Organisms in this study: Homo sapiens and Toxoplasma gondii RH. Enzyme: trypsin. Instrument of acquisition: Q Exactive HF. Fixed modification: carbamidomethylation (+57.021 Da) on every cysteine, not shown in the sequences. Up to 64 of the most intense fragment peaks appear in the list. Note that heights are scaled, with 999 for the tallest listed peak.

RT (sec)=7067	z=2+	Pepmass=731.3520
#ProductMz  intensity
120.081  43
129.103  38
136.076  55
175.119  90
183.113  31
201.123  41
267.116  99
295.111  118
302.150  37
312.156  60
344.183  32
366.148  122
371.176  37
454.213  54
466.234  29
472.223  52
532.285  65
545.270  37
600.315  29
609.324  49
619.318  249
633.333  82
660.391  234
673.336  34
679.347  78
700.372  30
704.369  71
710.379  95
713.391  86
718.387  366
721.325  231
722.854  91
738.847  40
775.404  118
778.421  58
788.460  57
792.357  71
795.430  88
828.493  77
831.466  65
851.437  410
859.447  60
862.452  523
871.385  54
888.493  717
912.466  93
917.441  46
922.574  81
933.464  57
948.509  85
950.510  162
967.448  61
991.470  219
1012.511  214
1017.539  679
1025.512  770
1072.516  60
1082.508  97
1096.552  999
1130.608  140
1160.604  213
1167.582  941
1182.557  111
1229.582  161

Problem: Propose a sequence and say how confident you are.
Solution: M(ox)FAAYSDCIVLR (almost certain)

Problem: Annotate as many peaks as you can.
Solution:
1096.552	y9
1167.582	y10
1025.512	y8
862.452	y7
660.391	y5
366.148	b3
295.111	b2
775.404	y6
267.116	a2
175.119	y1
136.076	imm. Y
120.081	imm. F
302.150	b3-CH4SO

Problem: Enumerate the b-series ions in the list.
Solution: b2 and b3.

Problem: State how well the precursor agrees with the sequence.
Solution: Theoretical m/z 731.3469; mass error +7.0 ppm.